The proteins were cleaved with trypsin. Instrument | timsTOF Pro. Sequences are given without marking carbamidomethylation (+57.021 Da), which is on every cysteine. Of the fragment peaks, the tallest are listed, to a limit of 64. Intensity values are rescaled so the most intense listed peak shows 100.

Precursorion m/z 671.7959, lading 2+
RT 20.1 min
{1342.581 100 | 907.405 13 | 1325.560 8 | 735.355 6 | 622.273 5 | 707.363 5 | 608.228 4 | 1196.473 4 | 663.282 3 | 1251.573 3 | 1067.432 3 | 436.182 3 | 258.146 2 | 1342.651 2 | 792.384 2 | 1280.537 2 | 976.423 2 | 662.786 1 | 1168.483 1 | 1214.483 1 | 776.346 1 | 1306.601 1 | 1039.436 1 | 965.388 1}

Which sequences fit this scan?
RTCFGIGDCEK, probability 0.99

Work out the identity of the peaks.
* 258.146 = y2-18
* 436.182 = y3
* 608.228 = y5
* 622.273 = b5
* 662.786 = parent-18^2
* 663.282 = parent-17^2
* 707.363 = a6
* 735.355 = b6
* 792.384 = b7
* 907.405 = b8
* 1039.436 = a9
* 1067.432 = b9
* 1168.483 = y10-18
* 1196.473 = b10
* 1342.581 = parent

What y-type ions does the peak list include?
y3 and y5.

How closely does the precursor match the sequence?
From the calculated m/z, 671.7976, an error of -2.5 ppm follows.

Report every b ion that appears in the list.
b5, b6, b7, b8, b9 and b10.

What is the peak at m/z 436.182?
Assignment for m/z 436.182: y3, i.e. the last 3 residues (CEK), charge 1+.